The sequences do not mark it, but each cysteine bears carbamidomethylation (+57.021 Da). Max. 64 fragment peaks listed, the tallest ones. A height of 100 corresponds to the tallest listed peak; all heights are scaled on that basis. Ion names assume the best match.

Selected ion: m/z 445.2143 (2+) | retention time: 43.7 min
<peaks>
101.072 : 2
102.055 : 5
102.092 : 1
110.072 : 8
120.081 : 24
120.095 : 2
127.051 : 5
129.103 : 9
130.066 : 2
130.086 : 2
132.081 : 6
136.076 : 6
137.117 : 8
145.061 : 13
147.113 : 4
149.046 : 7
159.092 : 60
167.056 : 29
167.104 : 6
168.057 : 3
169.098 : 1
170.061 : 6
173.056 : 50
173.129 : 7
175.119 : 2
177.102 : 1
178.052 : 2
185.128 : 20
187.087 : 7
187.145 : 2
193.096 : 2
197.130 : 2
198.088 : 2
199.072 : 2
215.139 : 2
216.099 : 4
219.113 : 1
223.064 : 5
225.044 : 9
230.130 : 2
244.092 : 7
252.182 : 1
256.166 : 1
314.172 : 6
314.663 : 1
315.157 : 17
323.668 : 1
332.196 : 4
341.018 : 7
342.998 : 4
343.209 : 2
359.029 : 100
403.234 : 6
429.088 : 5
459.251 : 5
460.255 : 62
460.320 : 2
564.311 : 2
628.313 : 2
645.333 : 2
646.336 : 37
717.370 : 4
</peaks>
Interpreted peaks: 460.255: y4 | 159.092: Imm-W | 173.056: b2 | 646.336: y5 | 120.081: Imm-F | 185.128: y1 | 315.157: y5-NH3 2+ | 145.061: a2 | 244.092: b3 | 403.234: y3 | 216.099: a3 | 717.370: y6 | 332.196: y2 | 219.113: int AF | 323.668: y5 2+
Best candidate: DGAWGAFR[Label:13C(6)15N(4)]
Probability correct: 99%
Not ruled out: none
Mods: a heavy SILAC label on R8
Monoisotopic mass: 888.4118 Da
Mass error: +2.6 ppm
Matched intensity: 51%
Neutral mass: 888.414 Da
Residues whose order the peaks leave open: D1-G2

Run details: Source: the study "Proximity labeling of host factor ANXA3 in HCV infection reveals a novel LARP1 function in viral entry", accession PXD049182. Experimental condition: organism: Homo sapiens; hepatitis C virus; strain: Huh7.5; material: cell lysate streptavidin pull-down; extract: biotinylated proteins, streptavidin enrichment, in-gel trypsin digest. The protease here was trypsin. Precursors were fragmented using HCD; instrument: Q Exactive.